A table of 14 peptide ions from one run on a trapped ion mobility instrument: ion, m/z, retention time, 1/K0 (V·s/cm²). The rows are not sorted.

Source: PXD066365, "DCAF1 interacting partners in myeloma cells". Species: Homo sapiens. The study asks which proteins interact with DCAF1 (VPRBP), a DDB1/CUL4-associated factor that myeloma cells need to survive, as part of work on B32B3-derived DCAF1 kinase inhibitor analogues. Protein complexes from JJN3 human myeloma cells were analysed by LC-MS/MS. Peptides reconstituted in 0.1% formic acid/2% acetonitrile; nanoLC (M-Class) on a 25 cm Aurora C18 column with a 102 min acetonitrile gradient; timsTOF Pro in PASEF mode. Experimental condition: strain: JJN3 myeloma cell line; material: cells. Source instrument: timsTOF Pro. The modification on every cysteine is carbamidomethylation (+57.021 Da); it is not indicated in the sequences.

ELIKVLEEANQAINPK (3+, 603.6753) RT 89.4 min; 1/K0 = 0.861
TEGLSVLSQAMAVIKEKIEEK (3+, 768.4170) RT 107.4 min; 1/K0 = 1.003
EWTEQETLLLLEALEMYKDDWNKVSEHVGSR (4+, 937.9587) RT 113.9 min; 1/K0 = 1.042
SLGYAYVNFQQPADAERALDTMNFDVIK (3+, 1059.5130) RT 106.2 min; 1/K0 = 1.089
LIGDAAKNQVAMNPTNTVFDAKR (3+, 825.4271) RT 69.7 min; 1/K0 = 0.977
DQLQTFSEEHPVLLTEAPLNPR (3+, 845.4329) RT 93.5 min; 1/K0 = 0.943
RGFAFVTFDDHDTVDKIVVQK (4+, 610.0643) RT 86.1 min; 1/K0 = 0.860
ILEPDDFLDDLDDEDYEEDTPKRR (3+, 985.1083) RT 95.7 min; 1/K0 = 0.980
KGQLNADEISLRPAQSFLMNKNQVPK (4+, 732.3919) RT 78.4 min; 1/K0 = 0.950
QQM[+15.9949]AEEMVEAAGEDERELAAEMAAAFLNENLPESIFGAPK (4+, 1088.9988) RT 118.2 min; 1/K0 = 1.231
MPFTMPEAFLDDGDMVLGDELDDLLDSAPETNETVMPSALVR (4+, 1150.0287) RT 118.9 min; 1/K0 = 1.182
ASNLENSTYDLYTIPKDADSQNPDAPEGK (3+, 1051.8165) RT 79.9 min; 1/K0 = 1.039
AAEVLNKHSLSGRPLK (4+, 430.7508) RT 38.2 min; 1/K0 = 0.757
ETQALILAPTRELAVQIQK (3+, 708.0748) RT 89.5 min; 1/K0 = 0.962